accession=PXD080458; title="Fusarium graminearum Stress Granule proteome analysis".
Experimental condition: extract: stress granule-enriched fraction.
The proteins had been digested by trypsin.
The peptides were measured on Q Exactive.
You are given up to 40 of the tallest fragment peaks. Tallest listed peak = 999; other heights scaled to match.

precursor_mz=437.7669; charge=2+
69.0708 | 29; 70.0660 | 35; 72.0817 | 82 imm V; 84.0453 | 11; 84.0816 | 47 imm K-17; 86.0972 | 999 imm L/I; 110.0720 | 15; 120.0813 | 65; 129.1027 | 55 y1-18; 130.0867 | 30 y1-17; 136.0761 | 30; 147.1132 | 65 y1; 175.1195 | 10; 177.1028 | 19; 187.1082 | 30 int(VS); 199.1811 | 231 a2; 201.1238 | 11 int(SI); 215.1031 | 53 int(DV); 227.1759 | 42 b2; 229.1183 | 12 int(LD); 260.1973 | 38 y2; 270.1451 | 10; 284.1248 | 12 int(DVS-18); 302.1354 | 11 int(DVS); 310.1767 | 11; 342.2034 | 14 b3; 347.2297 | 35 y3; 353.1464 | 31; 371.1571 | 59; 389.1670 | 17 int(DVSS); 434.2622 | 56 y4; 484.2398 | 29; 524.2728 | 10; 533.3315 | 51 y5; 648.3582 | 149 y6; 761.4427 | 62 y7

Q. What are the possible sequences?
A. ILDVSSIK (prob. 0.99)

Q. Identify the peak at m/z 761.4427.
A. Identity of m/z 761.4427: y7 - the last 7 residues (LDVSSIK), charge 1+.

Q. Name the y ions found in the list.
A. y1, y2, y3, y4, y5, y6 and y7.

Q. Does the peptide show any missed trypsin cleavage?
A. Zero.